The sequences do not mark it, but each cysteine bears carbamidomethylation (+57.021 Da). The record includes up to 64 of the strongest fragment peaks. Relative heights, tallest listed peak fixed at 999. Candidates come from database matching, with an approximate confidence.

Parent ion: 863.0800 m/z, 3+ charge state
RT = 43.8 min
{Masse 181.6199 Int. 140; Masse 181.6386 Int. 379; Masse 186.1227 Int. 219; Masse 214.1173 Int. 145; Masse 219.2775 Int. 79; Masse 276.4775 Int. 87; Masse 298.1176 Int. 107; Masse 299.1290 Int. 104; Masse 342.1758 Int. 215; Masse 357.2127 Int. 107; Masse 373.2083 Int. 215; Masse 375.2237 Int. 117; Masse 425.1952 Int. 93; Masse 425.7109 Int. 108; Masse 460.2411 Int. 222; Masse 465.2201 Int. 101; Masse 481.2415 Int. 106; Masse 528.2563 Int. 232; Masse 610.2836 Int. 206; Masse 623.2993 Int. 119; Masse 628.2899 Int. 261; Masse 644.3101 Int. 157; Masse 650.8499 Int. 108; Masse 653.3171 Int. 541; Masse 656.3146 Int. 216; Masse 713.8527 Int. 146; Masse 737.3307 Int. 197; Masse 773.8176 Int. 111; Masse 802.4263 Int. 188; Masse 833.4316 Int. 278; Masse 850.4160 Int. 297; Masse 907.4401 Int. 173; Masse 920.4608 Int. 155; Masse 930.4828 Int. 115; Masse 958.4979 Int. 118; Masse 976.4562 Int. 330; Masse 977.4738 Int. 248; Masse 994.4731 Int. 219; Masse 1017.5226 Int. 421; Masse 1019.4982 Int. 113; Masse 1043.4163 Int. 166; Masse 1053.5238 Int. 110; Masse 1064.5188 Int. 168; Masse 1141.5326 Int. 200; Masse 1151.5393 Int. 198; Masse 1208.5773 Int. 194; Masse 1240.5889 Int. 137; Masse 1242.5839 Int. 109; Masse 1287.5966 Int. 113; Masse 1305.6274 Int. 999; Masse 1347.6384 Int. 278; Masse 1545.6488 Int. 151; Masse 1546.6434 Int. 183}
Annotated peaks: y3 375.2237, y7 802.4263, y8 930.4828, y9 1017.5226, y12 1347.6384, b4 465.2201, b7 737.3307, b8 850.4160, b8^2 425.7109, b9 907.4401, b10 994.4731, b11 1141.5326, b12 1240.5889, y3-H2O 357.2127, b10-H2O 976.4562
Ranked matches:
  HNNVNSALGSFVDNTSQANELEVK: good, 90%
Monoisotopic mass: 2586.2310 Da
Error: -5.0 ppm
Matched intensity: 28%
Cleavages seen: 11 of 23
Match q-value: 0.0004
Species: Saccharomyces cerevisiae
Precursor neutral mass: 2586.218 Da
Order not fixed by the main ion series: H1-V4, N5-A7, D13-T15, A18-L21, E22-K24

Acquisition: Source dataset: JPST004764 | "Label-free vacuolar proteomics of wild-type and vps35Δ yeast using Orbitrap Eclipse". The sample was taken from Saccharomyces cerevisiae. The study asks which proteins, especially retromer cargoes, accumulate in the vacuole when the retromer subunit Vps35 is missing. Vacuoles were isolated from wild-type and vps35 deletion budding yeast grown to stationary phase and compared by label-free proteomics. Experimental condition: strain: BY4741; material: isolated vacuoles; genotype: vps35 deletion; time: stationary phase. Peptides were produced with trypsin as the protease. Measured on Orbitrap Eclipse (HCD).